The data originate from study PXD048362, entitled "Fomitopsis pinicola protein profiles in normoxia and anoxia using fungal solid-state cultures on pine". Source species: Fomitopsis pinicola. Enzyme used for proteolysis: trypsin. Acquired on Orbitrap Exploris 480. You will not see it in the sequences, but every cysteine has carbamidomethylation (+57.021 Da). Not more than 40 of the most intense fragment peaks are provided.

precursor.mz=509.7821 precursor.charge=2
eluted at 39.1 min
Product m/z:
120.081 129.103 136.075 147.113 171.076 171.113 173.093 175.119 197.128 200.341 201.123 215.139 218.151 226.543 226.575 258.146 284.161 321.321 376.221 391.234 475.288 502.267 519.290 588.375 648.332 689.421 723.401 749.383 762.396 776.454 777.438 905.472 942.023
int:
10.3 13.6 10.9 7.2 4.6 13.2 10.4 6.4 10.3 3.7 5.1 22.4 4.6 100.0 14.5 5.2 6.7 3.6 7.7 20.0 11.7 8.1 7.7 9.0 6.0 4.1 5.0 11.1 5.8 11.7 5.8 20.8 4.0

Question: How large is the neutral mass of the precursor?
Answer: Evaluating 2 × (m/z − 1.00728) gives 1017.550 Da.

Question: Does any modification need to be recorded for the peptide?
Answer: No, nothing to report.

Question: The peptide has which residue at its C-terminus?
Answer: Lysine, written K.

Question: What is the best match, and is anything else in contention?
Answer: IGVTEQPFK (very high)

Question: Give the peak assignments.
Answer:
147.113 y1 +K
391.234 y3 +PF
519.290 y4 +Q
648.332 y5 +E
749.383 y6 +T
905.472 y8 +GV
171.113 b2 +IG
129.103 y1-H2O
502.267 y4-NH3
258.146 int. GVT
120.081 F immonium
Probable second peptide in the scan: ELSTLVSAAK/2 at m/z 509.79, with y2 218.151, y4 376.221, y5 475.288, y6 588.375, y7 689.421, y8 776.454